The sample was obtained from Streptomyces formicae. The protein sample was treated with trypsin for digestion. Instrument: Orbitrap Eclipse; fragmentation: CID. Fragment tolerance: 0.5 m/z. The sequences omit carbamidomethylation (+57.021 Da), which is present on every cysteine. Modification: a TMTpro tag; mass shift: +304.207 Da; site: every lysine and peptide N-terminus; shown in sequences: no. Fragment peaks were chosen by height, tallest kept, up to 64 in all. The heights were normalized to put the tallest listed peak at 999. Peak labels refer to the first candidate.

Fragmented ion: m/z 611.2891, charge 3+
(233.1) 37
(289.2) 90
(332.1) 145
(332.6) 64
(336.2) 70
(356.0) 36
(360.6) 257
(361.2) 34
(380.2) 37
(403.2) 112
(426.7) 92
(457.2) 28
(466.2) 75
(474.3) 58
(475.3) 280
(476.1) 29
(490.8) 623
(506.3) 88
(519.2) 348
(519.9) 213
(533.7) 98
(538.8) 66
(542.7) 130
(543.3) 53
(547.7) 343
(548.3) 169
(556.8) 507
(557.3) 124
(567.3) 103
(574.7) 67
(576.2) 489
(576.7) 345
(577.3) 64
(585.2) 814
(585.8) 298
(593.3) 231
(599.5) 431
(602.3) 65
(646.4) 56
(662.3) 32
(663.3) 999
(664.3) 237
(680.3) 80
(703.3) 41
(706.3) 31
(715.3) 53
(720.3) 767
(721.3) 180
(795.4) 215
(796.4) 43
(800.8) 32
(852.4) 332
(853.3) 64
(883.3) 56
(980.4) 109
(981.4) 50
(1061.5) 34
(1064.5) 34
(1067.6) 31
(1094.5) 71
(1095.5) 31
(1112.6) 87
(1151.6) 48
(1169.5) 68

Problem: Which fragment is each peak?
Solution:
289.2 → y3
403.2 → y4
663.3 → y6
332.1 → y6++
720.3 → y7
360.6 → y7++
883.3 → y8
980.4 → y9
490.8 → y9++
519.2 → y10++
576.7 → y11++
506.3 → b3
593.3 → b4
680.3 → b5
795.4 → b6
852.4 → b7
426.7 → b7++
475.3 → b8++
1112.6 → b9
556.8 → b9++
1169.5 → b10
585.2 → b10++
715.3 → b12++
800.8 → b14++
646.4 → y6-NH3
703.3 → y7-NH3
662.3 → b5-H2O
466.2 → b8-H2O++
1094.5 → b9-H2O
547.7 → b9-H2O++
1151.6 → b10-H2O
706.3 → b12-H2O++
664.3 → y6 M+1
721.3 → y7 M+1
796.4 → b6 M+1
853.3 → b7 M+1
981.4 → y9 M+1
1095.5 → b9-H2O M+1

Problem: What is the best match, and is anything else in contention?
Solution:
1. GGSSSDGPYGPYNGGR (0.99)

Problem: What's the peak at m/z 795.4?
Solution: The peak at m/z 795.4 is assigned to b6, which represents the first 6 residues (GGSSSD), charge 1+.

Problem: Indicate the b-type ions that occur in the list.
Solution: b3, b4, b5, b6, b7, b8, b9, b10, b12 and b14.

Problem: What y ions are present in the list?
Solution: y3, y4, y6, y7, y8, y9, y10 and y11.

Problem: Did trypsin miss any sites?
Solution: The peptide contains none.